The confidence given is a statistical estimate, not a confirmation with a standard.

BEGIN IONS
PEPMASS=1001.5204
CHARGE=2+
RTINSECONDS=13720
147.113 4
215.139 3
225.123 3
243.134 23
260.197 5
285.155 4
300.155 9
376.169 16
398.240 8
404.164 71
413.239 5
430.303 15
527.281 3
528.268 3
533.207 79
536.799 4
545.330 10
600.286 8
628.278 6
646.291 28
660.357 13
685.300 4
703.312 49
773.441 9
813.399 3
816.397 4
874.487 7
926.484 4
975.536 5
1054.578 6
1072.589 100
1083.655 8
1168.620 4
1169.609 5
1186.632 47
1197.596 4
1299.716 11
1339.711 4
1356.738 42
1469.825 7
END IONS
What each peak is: {"y1+": 147.11, "TL internal": 215.14, "IE-H2O internal": 225.12, "IE internal": 243.13, "y2+": 260.20, "GLN internal": 285.16, "ELG internal": 300.16, "a3+": 376.17, "LGLN internal": 398.24, "b3+": 404.16, "IELG internal": 413.24, "y4+": 430.30, "PTTLD internal": 528.27, "b4+": 533.21, "y10++": 536.80, "y5+": 545.33, "b5-H2O+": 628.28, "b5+": 646.29, "y6+": 660.36, "b6-H2O+": 685.30, "b6+": 703.31, "y7+": 773.44, "b7+": 816.40, "y8+": 874.49, "y9+": 975.54, "y10-H2O+": 1054.58, "y10+": 1072.59, "y11-H2O+": 1168.62, "y11-NH3+": 1169.61, "y11+": 1186.63, "y12+": 1299.72, "y13-NH3+": 1339.71, "y13+": 1356.74, "y14+": 1469.83}
Best hit: C[Pyro-carbamidomethyl]FIELGLNPTTLDDGLLK
Probability: 0.70
Precursor neutral mass: 2001.026 Da

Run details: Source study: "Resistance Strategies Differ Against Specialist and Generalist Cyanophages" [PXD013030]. The digesting enzyme was trypsin. The spectra come from Q Exactive, and fragmentation was by HCD.